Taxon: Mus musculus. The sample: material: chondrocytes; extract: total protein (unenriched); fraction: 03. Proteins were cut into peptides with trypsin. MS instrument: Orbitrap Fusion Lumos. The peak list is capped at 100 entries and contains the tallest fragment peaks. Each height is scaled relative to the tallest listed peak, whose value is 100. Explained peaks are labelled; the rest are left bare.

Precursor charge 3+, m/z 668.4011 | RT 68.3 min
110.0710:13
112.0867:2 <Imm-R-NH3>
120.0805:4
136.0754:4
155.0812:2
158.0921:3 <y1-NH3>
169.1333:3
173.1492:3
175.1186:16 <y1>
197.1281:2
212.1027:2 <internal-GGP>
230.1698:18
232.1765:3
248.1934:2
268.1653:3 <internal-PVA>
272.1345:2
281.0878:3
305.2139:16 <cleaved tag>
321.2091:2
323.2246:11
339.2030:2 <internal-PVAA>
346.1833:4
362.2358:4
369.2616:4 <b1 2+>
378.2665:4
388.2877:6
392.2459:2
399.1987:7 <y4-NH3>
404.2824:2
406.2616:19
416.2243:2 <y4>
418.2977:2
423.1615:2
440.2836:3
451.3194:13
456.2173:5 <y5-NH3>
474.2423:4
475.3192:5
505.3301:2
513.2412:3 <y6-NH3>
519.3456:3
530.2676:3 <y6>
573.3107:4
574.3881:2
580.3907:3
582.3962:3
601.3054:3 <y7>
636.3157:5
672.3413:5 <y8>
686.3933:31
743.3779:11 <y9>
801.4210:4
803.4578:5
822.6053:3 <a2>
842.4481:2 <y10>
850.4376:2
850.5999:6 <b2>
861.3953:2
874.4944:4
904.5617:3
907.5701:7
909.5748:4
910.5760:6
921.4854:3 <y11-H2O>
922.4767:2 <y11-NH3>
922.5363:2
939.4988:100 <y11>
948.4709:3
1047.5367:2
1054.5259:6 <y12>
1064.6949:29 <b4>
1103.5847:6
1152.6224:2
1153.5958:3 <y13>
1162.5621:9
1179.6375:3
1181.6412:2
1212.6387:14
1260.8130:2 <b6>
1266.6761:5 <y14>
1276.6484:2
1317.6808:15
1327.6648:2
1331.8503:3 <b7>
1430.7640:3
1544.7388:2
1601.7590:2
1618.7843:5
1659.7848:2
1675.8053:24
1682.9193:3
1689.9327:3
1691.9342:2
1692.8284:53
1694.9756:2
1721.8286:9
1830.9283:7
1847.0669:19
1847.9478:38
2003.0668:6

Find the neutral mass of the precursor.
By the relation M = (m/z − 1.00728) × 3, M is 2002.181 Da.

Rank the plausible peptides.
#1 [TMTpro]-K[TMTpro]LVDPVAAAGGPGSR (99%)

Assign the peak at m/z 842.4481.
At m/z 842.4481 the ion is y10, which denotes the last 10 residues (VAAAGGPGSR), charge 1+.

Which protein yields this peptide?
CD2 antigen cytoplasmic tail-binding protein 2 (Cd2bp2, Q9CWK3), residues 26 to 40.